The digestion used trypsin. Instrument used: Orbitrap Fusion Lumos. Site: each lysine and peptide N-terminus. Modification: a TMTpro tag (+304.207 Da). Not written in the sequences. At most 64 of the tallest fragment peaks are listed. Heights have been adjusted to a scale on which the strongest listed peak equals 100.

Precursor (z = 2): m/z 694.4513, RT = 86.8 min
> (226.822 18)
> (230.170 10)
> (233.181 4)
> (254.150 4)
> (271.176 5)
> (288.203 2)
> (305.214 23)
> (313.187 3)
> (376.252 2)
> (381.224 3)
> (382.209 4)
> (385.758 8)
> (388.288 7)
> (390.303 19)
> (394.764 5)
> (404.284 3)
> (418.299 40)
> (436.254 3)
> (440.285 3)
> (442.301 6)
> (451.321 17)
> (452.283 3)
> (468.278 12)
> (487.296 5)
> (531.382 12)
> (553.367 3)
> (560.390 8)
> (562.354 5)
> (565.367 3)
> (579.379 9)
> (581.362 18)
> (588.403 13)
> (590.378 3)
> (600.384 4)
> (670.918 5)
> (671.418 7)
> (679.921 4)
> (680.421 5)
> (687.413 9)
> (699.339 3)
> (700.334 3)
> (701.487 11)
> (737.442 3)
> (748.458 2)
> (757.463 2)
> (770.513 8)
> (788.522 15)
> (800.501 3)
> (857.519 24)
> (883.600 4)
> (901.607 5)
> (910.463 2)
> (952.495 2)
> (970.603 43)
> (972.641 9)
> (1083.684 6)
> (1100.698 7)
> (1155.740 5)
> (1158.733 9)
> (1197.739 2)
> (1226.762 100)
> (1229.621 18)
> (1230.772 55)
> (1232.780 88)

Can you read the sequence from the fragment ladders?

The precursor ion (m/z 694.4513, charge 2+) has a neutral mass of 1386.888 Da.

We read the y series from the C-terminus, starting from water plus a proton (19.018):
y2 288.203: +269.185 = a gap consistent with L/I + R
y4 487.296: +199.093 = a gap consistent with A + Q
y5 600.384: +113.088 = L/I
y6 687.413: +87.029 = S
y7 800.501: +113.088 = L/I
y8 857.519: +57.018 = G
y9 970.603: +113.084 = L/I
End of the y ladder to MH+: 417.29 = L/I with the terminal +304.21

b ions: N-terminus first, starting mass one proton (1.007):
b1 418.299: +417.292 = L/I with the terminal +304.21
b2 531.382: +113.083 = L/I
b3 588.403: +57.021 = G
b4 701.487: +113.084 = L/I
b5 788.522: +87.035 = S
b6 901.607: +113.085 = L/I
b7 972.641: +71.034 = A
b8 1100.698: +128.057 = Q
What remains between the final b ion and the whole peptide (MH+, less water)? 269.19 = a gap consistent with L/I + R

That gives LLGLSLAQ(269.185 Da); these steps do not settle the rest. Read L as L or I.

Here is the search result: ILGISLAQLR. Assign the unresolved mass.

269.185 Da is LR, whose residues add up to 269.185.
Its calculated mass is 1386.888 Da, and the precursor gives 1386.888.

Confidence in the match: high
Peak labels: 271.176 y2-NH3, 288.203 y2, 305.214 intact tag, 313.187 internal-LAQ, 390.303 a1, 418.299 b1, 487.296 y4, 531.382 b2, 588.403 b3, 600.384 y5, 687.413 y6, 701.487 b4, 770.513 b5-H2O, 788.522 b5, 800.501 y7, 857.519 y8, 883.600 b6-H2O, 901.607 b6, 970.603 y9, 972.641 b7, 1100.698 b8